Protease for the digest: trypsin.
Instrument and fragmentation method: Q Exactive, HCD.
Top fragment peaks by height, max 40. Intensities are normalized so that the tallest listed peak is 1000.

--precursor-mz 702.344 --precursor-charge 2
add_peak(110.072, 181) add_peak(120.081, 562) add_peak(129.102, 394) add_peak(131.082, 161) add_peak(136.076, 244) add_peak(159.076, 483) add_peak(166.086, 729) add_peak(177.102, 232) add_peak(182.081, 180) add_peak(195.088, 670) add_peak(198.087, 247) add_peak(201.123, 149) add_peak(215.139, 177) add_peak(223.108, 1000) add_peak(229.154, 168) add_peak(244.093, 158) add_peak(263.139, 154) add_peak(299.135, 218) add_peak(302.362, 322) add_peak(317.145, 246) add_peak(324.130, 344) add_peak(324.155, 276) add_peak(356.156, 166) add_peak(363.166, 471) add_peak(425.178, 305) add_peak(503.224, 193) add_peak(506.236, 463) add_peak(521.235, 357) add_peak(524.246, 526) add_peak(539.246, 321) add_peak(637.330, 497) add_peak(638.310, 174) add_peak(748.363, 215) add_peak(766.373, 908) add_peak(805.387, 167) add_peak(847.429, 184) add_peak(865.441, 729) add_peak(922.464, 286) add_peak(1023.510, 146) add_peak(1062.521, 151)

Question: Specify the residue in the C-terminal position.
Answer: F, that is, phenylalanine.

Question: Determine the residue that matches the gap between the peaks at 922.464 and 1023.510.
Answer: The residue matching the gap of 101.046 is threonine (T), residue mass 101.048.

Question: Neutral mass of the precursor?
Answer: (m/z − 1.00728) × 2 = 1402.673 Da.

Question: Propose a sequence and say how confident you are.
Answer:
- GHETVLEVGTGTGF (confidence 99%)

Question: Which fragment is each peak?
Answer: 166.086 y1+ | 223.108 y2+ | 324.155 y3+ | 539.246 y6+ | 638.310 y7+ | 195.088 b2+ | 324.130 b3+ | 425.178 b4+ | 524.246 b5+ | 637.330 b6+ | 766.373 b7+ | 865.441 b8+ | 922.464 b9+ | 1023.510 b10+ | 363.166 y4-H2O+ | 521.235 y6-H2O+ | 506.236 b5-H2O+ | 748.363 b7-H2O+ | 847.429 b8-H2O+ | 1062.521 b11-H2O+ | 131.082 int. GT-CO | 159.076 int. GT | 201.123 int. TV | 317.145 int. GTGT | 110.072 imm(H) | 120.081 imm(F)